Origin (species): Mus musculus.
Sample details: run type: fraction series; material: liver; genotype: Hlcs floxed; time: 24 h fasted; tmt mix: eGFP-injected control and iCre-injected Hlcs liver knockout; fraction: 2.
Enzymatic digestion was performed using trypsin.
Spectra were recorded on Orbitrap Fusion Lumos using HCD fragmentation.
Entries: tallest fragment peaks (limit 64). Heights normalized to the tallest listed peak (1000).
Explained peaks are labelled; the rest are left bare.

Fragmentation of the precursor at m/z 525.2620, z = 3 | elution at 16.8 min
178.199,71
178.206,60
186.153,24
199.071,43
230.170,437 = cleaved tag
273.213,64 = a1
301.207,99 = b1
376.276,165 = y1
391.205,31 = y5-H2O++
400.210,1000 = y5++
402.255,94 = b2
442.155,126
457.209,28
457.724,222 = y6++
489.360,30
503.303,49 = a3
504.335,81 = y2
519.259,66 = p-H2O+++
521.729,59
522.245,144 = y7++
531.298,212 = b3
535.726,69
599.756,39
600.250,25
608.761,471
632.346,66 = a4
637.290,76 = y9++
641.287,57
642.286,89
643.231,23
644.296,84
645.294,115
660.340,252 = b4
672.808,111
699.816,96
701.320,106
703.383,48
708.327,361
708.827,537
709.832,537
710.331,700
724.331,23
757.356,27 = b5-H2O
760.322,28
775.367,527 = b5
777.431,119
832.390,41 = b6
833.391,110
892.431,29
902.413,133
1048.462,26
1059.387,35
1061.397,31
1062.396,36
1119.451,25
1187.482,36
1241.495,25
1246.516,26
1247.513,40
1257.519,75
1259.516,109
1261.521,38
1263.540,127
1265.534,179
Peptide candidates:
1) [TMT6plex]-ATEEDGSEQK[TMT6plex] plus a sodium ion in place of a proton (+21.982 Da), site not determined (probable, 90%)
Protein match: Antithrombin-III (Serpinc1, P32261)
Location: 63-72
Species: Mus musculus
Observed mass: 1572.764 Da